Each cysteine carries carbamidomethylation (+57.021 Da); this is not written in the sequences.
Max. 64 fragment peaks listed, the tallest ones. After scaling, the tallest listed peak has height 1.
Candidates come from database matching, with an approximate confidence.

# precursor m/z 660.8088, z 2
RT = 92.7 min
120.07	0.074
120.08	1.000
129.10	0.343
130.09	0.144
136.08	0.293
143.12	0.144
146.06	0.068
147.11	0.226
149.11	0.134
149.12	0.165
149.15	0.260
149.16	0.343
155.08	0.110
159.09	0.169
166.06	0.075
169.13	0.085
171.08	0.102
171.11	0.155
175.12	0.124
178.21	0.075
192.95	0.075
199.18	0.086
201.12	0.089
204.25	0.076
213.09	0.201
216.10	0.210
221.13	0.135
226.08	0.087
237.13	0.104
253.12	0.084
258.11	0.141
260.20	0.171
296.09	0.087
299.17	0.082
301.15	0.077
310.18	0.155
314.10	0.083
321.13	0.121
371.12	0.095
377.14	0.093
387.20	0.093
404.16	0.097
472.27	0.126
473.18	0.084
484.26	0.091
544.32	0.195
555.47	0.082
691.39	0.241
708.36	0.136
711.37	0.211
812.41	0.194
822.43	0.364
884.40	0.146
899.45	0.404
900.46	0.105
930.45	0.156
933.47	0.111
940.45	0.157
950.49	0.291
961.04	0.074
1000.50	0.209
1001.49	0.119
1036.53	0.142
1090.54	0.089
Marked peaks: 147.11 y1 +K, 310.18 y2 +Y, 711.37 y7, 812.41 y8 +T, 899.45 y9 +S, 1000.50 y10 +T, 321.13 b2 +(+42.01)-MF, 129.10 y1-H2O, 130.09 y1-NH3, 404.16 b3-H2O, 146.06 a1, 120.08 immonium F, 136.08 immonium Y
Best candidate: (+42.01)-MFTSTGSSGLYK
Confidence in the match: high
Elemental formula: C58H89N13O20S
Calculated mass: 1319.6068 Da
Precursor mass error: -2.8 ppm
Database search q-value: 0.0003
Protein: Ubiquitin-associated domain-containing protein 2 (UBAC2, Q8NBM4)
Position in protein: 1-12
Probable second peptide in the scan: EAGLQMFGQLAR (2+, m/z 660.84): 175.12 y1, 258.11 b3, 544.32 y5, 691.39 y6, 822.43 y7, 950.49 y8

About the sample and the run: Organism(s): Homo sapiens. The sample: material: retinal pigment epithelium, organelle-enriched fraction; clinical group: early AMD (Minnesota Grading System stage 2). Protein cleavage by trypsin. Instrument = Orbitrap Fusion Lumos.